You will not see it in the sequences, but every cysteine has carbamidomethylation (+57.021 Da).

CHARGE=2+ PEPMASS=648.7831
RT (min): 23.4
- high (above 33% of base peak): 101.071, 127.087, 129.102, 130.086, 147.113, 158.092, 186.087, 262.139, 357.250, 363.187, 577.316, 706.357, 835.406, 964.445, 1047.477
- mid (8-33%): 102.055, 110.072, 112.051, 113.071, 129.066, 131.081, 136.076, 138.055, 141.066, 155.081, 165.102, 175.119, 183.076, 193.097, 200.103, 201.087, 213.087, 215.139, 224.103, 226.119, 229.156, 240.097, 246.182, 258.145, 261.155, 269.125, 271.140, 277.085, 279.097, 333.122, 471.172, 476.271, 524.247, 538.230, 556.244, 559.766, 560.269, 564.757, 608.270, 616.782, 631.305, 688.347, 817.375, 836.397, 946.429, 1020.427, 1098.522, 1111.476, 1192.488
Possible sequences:
1) NAM[Oxidation]EEETITDK (prob. 0.99)
Theoretical neutral mass: 1295.5551 Da
Share of listed intensity explained: 60%
Protein's organism: Chlorella vulgaris
Neutral mass: 1295.552 Da
Explained peaks:
y1 147.113
y2 262.139
y3 363.187
y4 476.271
y5 577.316
y6 706.357
y7 835.406
y8 964.445
y9 1111.476
y9(2+) 556.244
b2 186.087
b3 333.122
y1-H2O 129.102
y1-NH3 130.086
y6-H2O 688.347
y8-H2O 946.429
y9-CH4SO 1047.477
y9-CH4SO(2+) 524.247
b3-CH4SO 269.125
a2 158.092
prec-CH4SO(2+) 616.782
int. TI 215.139
int. M[Oxidation]E 277.085
immonium E 102.055

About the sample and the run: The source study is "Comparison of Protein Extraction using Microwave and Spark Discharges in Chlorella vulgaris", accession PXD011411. Sample source (organism): Chlorella vulgaris. The study compares protein extraction from the green alga Chlorella vulgaris by classical microwave treatment and by a self-developed spark discharge (plasma), and looks at protein modifications to judge which method is gentler. Proteins were recovered from the supernatant and the pellet, processed either directly after treatment or after 2 h incubation on ice. Recorded for this sample: material: whole cells; treatment: spark discharge; extract: pellet; time: directly processed. The digestion used trypsin. Spectra were recorded on Q Exactive using HCD fragmentation.